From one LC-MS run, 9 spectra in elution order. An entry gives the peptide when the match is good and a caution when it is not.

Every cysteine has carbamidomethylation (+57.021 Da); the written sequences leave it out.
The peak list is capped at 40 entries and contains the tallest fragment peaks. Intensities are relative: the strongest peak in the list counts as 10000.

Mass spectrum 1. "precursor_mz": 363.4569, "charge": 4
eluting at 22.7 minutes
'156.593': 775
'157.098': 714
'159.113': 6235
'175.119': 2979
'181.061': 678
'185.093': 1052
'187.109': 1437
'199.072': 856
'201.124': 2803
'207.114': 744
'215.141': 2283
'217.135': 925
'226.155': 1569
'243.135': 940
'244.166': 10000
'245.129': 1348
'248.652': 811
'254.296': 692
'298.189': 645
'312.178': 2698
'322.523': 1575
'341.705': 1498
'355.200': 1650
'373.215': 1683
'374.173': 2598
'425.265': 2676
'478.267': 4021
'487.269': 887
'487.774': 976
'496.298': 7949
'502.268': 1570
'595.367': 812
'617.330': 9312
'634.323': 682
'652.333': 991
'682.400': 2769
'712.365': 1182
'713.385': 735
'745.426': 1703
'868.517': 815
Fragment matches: y2^2 = 156.593; y1 = 175.119; y4^2 = 248.652; y5^2 = 298.189; y2 = 312.178; y9^3 = 322.523; y6^2 = 341.705; y3 = 425.265; b9^2 = 478.267; y4 = 496.298; y5 = 595.367; b6-H2O = 652.333; y6 = 682.400; y8 = 868.517
Peptide call: EDLKPSVSVALHR
Match probability: 0.99
Calculated mass: 1449.7940 Da

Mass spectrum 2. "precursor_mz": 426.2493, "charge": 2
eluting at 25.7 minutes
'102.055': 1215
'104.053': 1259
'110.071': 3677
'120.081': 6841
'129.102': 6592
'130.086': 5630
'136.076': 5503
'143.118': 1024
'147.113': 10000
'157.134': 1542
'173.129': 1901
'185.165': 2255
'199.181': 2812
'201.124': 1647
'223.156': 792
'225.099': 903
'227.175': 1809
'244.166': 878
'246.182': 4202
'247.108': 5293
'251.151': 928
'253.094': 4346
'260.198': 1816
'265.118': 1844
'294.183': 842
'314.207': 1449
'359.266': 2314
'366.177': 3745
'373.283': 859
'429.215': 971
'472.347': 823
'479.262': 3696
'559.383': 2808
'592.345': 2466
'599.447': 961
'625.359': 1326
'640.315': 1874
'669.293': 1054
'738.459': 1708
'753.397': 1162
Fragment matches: no assignments
Peptide call: not identified
Part of the spectrum fits: DHLLLIK/2 at m/z 426.27, with y1 = 147.113; b2 = 253.094; y2 = 260.198; b3 = 366.177; y3 = 373.283; b4 = 479.262; b5 = 592.345; y5 = 599.447

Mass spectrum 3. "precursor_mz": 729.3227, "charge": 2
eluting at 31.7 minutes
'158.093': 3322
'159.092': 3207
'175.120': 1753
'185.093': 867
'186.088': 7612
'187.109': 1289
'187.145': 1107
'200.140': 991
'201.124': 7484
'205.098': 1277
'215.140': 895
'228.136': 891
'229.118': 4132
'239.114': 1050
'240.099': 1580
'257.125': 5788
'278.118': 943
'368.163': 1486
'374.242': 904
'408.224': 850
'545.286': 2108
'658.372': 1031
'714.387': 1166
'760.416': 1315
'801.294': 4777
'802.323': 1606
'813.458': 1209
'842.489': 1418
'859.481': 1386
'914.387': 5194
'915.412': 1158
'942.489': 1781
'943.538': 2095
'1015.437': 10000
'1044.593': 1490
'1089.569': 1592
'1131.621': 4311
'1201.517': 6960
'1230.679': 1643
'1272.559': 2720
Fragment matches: no assignments
Peptide call: no reliable match

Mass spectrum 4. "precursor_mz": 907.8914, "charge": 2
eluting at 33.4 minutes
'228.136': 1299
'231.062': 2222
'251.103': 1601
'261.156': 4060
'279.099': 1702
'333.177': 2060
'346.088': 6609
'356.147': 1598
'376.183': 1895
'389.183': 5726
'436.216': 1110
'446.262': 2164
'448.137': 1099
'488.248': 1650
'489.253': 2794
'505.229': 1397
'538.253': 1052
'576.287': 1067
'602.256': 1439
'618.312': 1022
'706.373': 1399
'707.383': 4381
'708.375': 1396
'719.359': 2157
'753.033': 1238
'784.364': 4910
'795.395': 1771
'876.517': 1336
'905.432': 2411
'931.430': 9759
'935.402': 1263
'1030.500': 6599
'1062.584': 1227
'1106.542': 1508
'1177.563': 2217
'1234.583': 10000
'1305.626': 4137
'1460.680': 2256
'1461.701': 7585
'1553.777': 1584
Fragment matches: no assignments
Peptide call: unknown
Part of the spectrum fits: YDSVHGQFPCEVTHADGFLLIGEK/3 at m/z 907.10, with b2 = 279.099; y3 = 333.177; y4 = 446.262; b5 = 602.256; y8 = 876.517; y10 = 1062.584

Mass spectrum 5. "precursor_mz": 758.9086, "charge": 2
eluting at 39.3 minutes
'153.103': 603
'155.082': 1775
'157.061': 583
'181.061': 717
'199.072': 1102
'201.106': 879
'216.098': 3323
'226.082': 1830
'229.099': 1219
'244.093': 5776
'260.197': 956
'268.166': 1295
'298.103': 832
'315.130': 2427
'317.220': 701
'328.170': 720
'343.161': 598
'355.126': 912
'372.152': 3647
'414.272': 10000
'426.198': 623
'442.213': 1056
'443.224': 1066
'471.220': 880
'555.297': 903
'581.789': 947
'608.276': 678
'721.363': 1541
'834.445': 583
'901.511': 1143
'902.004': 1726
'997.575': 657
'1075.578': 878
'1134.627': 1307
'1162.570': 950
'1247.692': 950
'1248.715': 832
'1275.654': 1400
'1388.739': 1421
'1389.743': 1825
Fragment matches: y2 = 260.197; b3 = 343.161; y9 = 1075.578
Peptide call: LDNVCNSLIDILK
Match probability: 0.50
Likely also present: NEAGVPMVNLLHNENIIPGIK/3 at m/z 758.08, with b2 = 244.093; b3 = 315.130; y3 = 317.220; b4 = 372.152; y4 = 414.272; b5 = 471.220; y10 = 1134.627; b12 = 1275.654

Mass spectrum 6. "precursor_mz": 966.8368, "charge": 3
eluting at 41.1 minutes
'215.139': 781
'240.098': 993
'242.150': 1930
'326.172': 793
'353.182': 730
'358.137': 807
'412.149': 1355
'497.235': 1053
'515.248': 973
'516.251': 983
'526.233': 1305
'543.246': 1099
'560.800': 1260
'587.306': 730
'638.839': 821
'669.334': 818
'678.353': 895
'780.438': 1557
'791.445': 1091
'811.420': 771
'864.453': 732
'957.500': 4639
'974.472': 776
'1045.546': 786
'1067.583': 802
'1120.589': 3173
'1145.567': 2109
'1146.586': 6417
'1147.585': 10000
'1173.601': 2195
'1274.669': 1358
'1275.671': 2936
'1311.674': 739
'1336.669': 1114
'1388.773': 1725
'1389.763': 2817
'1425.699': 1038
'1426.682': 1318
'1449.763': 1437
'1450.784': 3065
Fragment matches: b2 = 240.098; b3 = 353.182; y9^2 = 560.800; b11^2 = 587.306; b10 = 1045.546; y9 = 1120.589; b11 = 1173.601; b12 = 1336.669; b13 = 1449.763
Peptide call: (pyro)-QQLIAHNGSIQYISEIPDDLKELYK
Match probability: 0.90
Calculated mass: 2897.4811 Da

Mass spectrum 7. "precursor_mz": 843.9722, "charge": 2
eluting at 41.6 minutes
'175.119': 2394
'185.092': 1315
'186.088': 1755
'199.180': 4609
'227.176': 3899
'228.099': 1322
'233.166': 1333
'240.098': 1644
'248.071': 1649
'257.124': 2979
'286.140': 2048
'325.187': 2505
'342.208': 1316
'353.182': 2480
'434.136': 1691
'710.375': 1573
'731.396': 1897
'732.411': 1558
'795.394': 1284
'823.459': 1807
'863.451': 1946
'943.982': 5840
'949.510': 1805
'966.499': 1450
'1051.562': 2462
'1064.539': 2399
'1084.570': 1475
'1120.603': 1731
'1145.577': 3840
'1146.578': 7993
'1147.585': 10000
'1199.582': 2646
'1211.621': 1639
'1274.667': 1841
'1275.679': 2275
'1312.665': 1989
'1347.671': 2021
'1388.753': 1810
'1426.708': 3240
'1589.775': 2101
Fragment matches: y1 = 175.119; a2 = 199.180; b2 = 227.176; b3 = 342.208
Peptide call: ILDPAYQVDKGGRVR
Match probability: 0.30
Likely also present: SCADVIPSIYNIDKDQFMFLR/3 at m/z 844.75, with b2 = 248.071; b4 = 434.136; y9 = 1199.582; y10 = 1312.665; y11 = 1426.708; y12 = 1589.775

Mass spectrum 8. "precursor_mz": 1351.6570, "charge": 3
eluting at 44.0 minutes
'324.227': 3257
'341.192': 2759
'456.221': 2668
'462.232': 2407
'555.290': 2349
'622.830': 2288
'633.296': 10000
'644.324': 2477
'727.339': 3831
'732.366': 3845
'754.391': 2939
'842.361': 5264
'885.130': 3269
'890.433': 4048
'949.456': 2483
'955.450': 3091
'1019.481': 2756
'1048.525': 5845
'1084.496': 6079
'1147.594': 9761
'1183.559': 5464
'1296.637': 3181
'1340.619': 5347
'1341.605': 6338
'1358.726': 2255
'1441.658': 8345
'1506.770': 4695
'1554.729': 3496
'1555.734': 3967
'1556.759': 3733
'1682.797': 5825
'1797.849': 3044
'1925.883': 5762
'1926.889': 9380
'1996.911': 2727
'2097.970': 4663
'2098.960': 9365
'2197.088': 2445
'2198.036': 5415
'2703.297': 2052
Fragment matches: no assignments
Peptide call: no reliable match

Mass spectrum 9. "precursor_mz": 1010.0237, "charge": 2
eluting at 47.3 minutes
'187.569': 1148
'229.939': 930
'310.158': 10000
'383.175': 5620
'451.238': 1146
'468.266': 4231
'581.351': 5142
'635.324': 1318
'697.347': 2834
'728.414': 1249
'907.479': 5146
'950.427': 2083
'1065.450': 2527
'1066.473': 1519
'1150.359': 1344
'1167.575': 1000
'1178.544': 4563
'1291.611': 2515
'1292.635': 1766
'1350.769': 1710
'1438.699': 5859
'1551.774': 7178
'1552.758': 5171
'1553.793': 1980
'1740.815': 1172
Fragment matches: no assignments
Peptide call: unassigned

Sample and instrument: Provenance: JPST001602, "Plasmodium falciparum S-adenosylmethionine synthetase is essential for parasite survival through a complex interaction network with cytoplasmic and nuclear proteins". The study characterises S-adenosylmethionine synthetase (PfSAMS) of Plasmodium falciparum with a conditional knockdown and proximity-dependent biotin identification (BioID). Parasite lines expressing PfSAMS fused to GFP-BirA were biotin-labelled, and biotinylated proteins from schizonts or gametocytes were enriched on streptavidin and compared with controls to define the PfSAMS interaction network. Sample conditions: organism: Plasmodium falciparum; strain: NF54; extract: streptavidin pull-down of biotinylated proteins; method: nanoLC-MS/MS Orbitrap Exploris 480 DDA positive mode. Cleavage enzyme: trypsin. Fragmentation: HCD.